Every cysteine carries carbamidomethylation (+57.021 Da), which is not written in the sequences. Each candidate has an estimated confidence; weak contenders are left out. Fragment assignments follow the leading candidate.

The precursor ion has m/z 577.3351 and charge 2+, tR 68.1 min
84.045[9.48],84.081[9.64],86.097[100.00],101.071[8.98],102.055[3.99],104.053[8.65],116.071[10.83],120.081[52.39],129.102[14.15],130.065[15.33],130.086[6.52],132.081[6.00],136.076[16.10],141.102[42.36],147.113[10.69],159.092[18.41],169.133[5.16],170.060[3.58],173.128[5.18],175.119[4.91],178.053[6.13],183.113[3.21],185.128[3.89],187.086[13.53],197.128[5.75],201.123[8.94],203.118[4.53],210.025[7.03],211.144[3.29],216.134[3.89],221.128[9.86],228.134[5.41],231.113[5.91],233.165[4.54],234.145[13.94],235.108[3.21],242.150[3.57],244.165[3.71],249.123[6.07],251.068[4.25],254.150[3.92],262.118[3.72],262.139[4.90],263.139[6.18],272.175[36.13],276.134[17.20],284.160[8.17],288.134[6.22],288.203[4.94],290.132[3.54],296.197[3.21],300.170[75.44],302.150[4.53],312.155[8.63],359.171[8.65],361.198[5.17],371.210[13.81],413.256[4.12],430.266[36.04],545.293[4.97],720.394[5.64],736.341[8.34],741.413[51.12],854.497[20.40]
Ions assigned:
86.097,imm. L/I
300.170,b2
741.413,y7
272.175,a2
430.266,y4
854.497,y8
159.092,imm. W
129.102,y1-H2O
234.145,y2
371.210,y7++
147.113,y1
84.081,imm. K-NH3
312.155,internal-PVD
284.160,internal-PVS
130.086,y1-NH3
197.128,internal-PV
169.133,internal-PV-CO
545.293,y5
413.256,b3
216.134,y2-H2O
211.144,internal-LP
What it could be:
- IWLPVDPVSK - firm, 99%
PTMs: none
Mass error: +1.2 ppm
Bonds covered: 6 of 9
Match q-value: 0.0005
Protein's organism: Porites lobata
Neutral mass: 1152.656 Da

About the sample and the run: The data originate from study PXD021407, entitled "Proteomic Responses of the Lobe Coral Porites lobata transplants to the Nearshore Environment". The sample derives from Porites lobata. Recorded for this sample: material: coral fragment; extract: host S9 post-mitochondrial protein fraction, tryptic digest. The enzyme used for digestion was trypsin. MS instrument: Q Exactive | fragmentation: HCD.